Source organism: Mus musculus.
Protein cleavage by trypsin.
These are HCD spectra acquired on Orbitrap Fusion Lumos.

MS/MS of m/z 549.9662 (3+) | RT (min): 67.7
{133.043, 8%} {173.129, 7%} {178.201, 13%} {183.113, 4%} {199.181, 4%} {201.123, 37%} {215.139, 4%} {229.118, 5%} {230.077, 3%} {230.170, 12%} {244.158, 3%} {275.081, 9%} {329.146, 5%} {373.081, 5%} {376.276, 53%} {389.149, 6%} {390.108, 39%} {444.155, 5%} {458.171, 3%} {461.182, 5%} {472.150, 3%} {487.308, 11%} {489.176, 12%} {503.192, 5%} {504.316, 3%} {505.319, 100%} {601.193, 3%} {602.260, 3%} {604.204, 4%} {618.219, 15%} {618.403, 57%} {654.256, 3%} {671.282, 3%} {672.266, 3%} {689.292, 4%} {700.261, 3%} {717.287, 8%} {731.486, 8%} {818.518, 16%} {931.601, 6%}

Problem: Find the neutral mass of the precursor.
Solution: 1646.877 Da, where the mass equals 3 times (m/z − 1.00728).

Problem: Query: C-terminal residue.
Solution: Lysine, symbol K.

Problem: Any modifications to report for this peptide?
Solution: Yes, this peptide carries carbamidomethylation on C3 and a TMT 6/10/11-plex tag on K12.

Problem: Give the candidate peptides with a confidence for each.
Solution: DIC[Carbamidomethyl]NDVLSLLEK[TMT6plex], almost certain, 99%

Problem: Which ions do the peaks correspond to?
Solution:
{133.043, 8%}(immonium C(cam)) {173.129, 7%}(none) {178.201, 13%}(none) {183.113, 4%}(none) {199.181, 4%}(none) {201.123, 37%}(a2) {215.139, 4%}(none) {229.118, 5%}(b2) {230.077, 3%}(internal ND) {230.170, 12%}(intact tag) {244.158, 3%}(y2-H2O++) {275.081, 9%}(internal C[Carbamidomethyl]N) {329.146, 5%}(internal NDV) {373.081, 5%}(none) {376.276, 53%}(y1) {389.149, 6%}(b3) {390.108, 39%}(internal C[Carbamidomethyl]ND) {444.155, 5%}(none) {458.171, 3%}(none) {461.182, 5%}(none) {472.150, 3%}(none) {487.308, 11%}(y2-H2O) {489.176, 12%}(internal C[Carbamidomethyl]NDV) {503.192, 5%}(b4) {504.316, 3%}(none) {505.319, 100%}(y2) {601.193, 3%}(b5-NH3) {602.260, 3%}(none) {604.204, 4%}(none) {618.219, 15%}(b5) {618.403, 57%}(y3) {654.256, 3%}(none) {671.282, 3%}(none) {672.266, 3%}(none) {689.292, 4%}(a6) {700.261, 3%}(b6-NH3) {717.287, 8%}(b6) {731.486, 8%}(y4) {818.518, 16%}(y5) {931.601, 6%}(y6)

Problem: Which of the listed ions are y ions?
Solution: y1, y2, y3, y4, y5 and y6.